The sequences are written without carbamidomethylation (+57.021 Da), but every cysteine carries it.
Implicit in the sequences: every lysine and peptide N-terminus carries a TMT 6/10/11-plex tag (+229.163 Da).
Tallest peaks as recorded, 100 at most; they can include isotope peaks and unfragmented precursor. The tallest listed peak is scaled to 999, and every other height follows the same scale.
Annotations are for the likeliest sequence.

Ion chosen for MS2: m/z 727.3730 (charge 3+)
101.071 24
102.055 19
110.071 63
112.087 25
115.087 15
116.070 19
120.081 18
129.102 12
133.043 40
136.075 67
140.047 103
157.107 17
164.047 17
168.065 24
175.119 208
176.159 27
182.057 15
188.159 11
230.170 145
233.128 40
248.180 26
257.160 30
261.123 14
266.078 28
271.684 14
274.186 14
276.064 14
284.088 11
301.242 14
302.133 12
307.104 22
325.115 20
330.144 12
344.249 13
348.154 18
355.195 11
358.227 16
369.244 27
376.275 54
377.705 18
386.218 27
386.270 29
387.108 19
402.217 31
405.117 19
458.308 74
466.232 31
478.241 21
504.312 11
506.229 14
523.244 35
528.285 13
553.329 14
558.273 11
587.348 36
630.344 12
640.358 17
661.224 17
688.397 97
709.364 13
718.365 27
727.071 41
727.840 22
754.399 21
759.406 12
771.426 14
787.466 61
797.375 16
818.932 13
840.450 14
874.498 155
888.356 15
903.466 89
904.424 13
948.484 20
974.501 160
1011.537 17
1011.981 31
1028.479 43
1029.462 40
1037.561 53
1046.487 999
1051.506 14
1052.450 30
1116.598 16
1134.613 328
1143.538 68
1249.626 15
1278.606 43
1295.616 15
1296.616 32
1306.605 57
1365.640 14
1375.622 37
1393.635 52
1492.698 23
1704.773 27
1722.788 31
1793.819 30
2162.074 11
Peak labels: imm. E 102.055, imm. R-NH3 112.087, imm. C(cam) 133.043, imm. Y 136.075, y1-H2O 157.107, y1 175.119, cleaved tag 230.170, internal PY-CO 233.128, y2-NH3 257.160, internal PY 261.123, y2 274.186, internal CD 276.064, internal TEA 302.133, internal PYS-H2O 330.144, internal PYS 348.154, b5-NH3(2+) 377.705, b5(2+) 386.218, b1 386.270, y4 458.308, b6(2+) 466.232, b3-NH3 553.329, y5 587.348, b4-NH3 640.358, internal PSSNCD 661.224, y6 688.397, b5-NH3 754.399, b5 771.426, y7 787.466, b12(2+) 797.375, y8 874.498, b7-H2O 1028.479, b7-NH3 1029.462, y9 1037.561, b7 1046.487, y10-H2O 1116.598, y10 1134.613, b8 1143.538, y11 1249.626, a9 1278.606, b9 1306.605, a10 1365.640, b10-H2O 1375.622, b10 1393.635, b11 1492.698, b13-H2O 1704.773, b13 1722.788, b14 1793.819
Top hit: RPSSNCDPYSVTEAIVR (prob. 99%)
Mods: only the fixed ones
Matched intensity: 70%
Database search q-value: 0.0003
Measured neutral mass: 2179.097 Da

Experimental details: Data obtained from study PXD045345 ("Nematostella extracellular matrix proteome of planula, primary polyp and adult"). Sample: Nematostella vectensis. Recorded for this sample: material: decellularized mesoglea (extracellular matrix). Proteins were digested with trypsin. Acquisition instrument: Q Exactive.